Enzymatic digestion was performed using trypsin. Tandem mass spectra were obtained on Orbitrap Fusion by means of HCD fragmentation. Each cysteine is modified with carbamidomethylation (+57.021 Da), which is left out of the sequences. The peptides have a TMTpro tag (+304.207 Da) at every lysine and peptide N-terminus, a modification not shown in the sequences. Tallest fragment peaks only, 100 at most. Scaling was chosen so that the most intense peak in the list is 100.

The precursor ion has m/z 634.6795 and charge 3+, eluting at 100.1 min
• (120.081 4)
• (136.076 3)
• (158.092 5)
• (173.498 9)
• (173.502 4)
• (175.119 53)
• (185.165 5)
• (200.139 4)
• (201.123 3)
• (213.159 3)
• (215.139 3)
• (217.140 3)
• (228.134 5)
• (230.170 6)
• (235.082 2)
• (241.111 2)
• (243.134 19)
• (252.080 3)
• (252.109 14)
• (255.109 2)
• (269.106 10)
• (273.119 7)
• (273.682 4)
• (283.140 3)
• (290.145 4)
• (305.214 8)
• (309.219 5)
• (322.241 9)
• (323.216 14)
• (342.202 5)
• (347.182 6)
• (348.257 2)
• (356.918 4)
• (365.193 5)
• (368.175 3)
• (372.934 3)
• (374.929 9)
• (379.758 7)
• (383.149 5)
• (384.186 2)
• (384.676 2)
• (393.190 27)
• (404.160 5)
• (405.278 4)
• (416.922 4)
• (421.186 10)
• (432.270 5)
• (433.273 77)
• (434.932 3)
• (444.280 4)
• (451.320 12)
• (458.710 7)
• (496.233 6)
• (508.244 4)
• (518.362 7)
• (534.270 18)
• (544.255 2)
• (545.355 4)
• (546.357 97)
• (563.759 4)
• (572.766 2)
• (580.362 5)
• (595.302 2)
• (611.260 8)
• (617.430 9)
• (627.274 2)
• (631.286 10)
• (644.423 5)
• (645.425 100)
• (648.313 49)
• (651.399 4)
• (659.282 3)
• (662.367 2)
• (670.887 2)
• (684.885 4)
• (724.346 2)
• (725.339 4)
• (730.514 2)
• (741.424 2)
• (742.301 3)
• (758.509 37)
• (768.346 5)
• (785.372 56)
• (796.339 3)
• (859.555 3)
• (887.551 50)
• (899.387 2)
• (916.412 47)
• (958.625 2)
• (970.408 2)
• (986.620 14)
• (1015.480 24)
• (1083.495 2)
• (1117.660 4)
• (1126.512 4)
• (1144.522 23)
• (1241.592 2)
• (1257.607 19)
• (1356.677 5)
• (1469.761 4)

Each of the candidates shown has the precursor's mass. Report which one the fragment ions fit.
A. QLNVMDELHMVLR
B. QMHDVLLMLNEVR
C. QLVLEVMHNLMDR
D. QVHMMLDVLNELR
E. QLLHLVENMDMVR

Answer: C
The counts of b and y ions that match are 5 for A, 3 for B, 25 for C, 3 for D and 5 for E.

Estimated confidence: 99%
Peak annotations: y1-NH3 = 158.092; y1 = 175.119; int(LV-CO) = 185.165; int(NL-CO) = 200.139; int(LV) = 213.159; int(LE-CO) = 215.139; int(NL) = 228.134; int(MH-CO) = 241.111; int(LE) = 243.134; int(HN) = 252.109; int(MH) = 269.106; y2-NH3 = 273.119; y2 = 290.145; cleaved tag = 305.214; int(VLE) = 342.202; int(HNL) = 365.193; int(VMH) = 368.175; int(MHN) = 383.149; y6-H2O^2+ = 384.186; y6-NH3^2+ = 384.676; y6^2+ = 393.190; y3-NH3 = 404.160; a1 = 405.278; y3 = 421.186; b1 = 433.273; y7^2+ = 458.710; int(MHNL) = 496.233; y8^2+ = 508.244; a2 = 518.362; y4 = 534.270; b2 = 546.357; y9-H2O^2+ = 563.759; y9^2+ = 572.766; a3 = 617.430; y5-NH3 = 631.286; b3 = 645.425; y5 = 648.313; b9^2+ = 684.885; a4 = 730.514; b10^2+ = 741.424; b4 = 758.509; y6-NH3 = 768.346; y6 = 785.372; a5 = 859.555; b5 = 887.551; y7-NH3 = 899.387; y7 = 916.412; a6 = 958.625; b6 = 986.620; y8 = 1015.480; b7 = 1117.660; y9-H2O = 1126.512; y9 = 1144.522; y10 = 1257.607; y11 = 1356.677; y12 = 1469.761